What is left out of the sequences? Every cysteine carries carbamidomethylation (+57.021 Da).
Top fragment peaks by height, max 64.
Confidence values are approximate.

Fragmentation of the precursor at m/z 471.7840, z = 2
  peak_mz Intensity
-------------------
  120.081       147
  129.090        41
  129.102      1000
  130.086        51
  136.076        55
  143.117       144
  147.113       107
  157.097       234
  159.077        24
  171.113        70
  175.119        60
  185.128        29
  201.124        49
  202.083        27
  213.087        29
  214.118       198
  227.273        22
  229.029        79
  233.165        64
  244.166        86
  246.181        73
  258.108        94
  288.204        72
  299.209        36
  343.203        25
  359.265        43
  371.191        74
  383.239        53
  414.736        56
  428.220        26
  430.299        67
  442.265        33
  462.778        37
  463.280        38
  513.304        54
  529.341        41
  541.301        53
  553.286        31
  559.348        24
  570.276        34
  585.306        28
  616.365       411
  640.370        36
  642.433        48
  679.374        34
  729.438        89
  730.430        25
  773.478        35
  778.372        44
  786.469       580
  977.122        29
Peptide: GVGLGEALVK
Probability: 99%
Lower-ranked matches: none found
Modifications: none
Formula: C42H75N11O13
Precursor error: -1.2 ppm
Backbone bonds with an ion: 8 of 9
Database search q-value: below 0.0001
Protein match: RNA-binding protein 12B (RBM12B, Q8IXT5)
Position in protein: 438-447
Neutral mass: 941.553 Da
Order taken from the database: G1-V2
Peak identities: 129.102 (a2) | 130.086 (y1-NH3) | 143.117 (int GL-CO) | 147.113 (y1) | 157.097 (b2) | 171.113 (int GL) | 185.128 (int AL) | 214.118 (b3) | 246.181 (y2) | 258.108 (int GEA) | 359.265 (y3) | 371.191 (int LGEA) | 430.299 (y4) | 462.778 (parent-H2O++) | 463.280 (parent-H2O++ isotope) | 559.348 (y5) | 616.365 (y6) | 679.374 (b8-H2O) | 786.469 (y8)

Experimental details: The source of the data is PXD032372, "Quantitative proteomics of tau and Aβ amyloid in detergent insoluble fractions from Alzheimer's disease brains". Sample organism: Homo sapiens. Sample conditions: material: frontal cortex; clinical group: Alzheimer's disease. The digestion used trypsin. Acquired on Orbitrap Eclipse with HCD.